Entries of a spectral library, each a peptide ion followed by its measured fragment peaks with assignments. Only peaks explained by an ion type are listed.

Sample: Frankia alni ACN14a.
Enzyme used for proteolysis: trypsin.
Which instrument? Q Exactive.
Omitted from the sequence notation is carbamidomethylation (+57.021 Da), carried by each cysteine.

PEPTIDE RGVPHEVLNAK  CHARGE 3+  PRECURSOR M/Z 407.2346
  338.680:1000 b6++
  110.072:835 imm H
  129.102:760 y1-H2O
  388.214:720 b7++
  313.198:681 b3
  274.158:635 b5++
  410.251:599 b4
  147.113:395 y1
  130.086:359 y1-NH3
  86.097:331 imm L/I
  235.119:280 int PH
  673.390:253 y6
  544.346:217 y5
  445.273:208 y4
  444.757:197 b8++
  547.310:196 b5
  501.778:185 b9++
  218.150:180 y2
  285.204:169 a3
  332.193:149 y3
  102.055:123 imm E
  228.134:97 int LN
  479.265:96 int HEVL
  201.123:90 y2-NH3
  112.087:85 imm R-NH3
  315.165:80 y3-NH3
  676.350:80 b6
  207.124:80 int PH-CO
  519.313:68 a5
  537.297:58 b10++
  229.118:41 int EV
  401.232:40 precursor-H2O+++
  200.139:39 y2-H2O
  334.186:37 int VPH
  401.561:32 precursor-NH3+++
  327.203:32 int VLN
  299.169:29 int LNA
Confidence: almost certain